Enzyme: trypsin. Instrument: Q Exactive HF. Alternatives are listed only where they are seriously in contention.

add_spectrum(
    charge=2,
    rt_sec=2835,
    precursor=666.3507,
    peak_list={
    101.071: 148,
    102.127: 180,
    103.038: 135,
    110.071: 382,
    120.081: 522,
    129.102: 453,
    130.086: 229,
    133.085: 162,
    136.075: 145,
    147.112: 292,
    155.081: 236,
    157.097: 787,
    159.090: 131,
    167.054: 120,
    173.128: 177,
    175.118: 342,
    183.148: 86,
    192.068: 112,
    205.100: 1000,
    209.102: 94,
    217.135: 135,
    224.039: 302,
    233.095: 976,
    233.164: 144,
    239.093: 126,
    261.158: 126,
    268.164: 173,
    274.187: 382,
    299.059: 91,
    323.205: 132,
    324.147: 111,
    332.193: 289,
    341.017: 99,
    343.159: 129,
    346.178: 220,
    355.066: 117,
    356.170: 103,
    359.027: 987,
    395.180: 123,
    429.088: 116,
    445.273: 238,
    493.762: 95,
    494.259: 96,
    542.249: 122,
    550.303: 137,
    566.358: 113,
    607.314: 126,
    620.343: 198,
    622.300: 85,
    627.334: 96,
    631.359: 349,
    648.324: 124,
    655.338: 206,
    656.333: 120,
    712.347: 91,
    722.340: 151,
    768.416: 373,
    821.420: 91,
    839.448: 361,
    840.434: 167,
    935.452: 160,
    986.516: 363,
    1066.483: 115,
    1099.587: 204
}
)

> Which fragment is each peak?
- 147.112: y1
- 332.193: y3
- 445.273: y4
- 631.359: y5
- 768.416: y6
- 839.448: y7
- 986.516: y8
- 493.762: y8(2+)
- 550.303: y9(2+)
- 233.095: b2
- 346.178: b3
- 129.102: y1-18
- 130.086: y1-17
- 607.314: y10-17(2+)
- 205.100: a2
- 209.102: internal AH
- 233.164: internal LF-28
- 261.158: internal LF
- 356.170: internal FAH
- 395.180: internal AHW
- 542.249: internal FAHW
- 101.071: immonium Q
- 110.071: immonium H
- 120.081: immonium F
- 159.090: immonium W
- 494.259: y8(2+) iso1

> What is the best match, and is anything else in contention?
TMLFAHWLGQK
Assignment confidence: near certain

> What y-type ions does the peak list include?
y1, y3, y4, y5, y6, y7, y8 and y9.

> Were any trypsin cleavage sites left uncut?
None were missed.

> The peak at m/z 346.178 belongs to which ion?
m/z 346.178 corresponds to b3, i.e. the first 3 residues (TML), charge 1+.

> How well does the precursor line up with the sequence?
Calculation gives m/z 666.3501, hence an error of +0.9 ppm.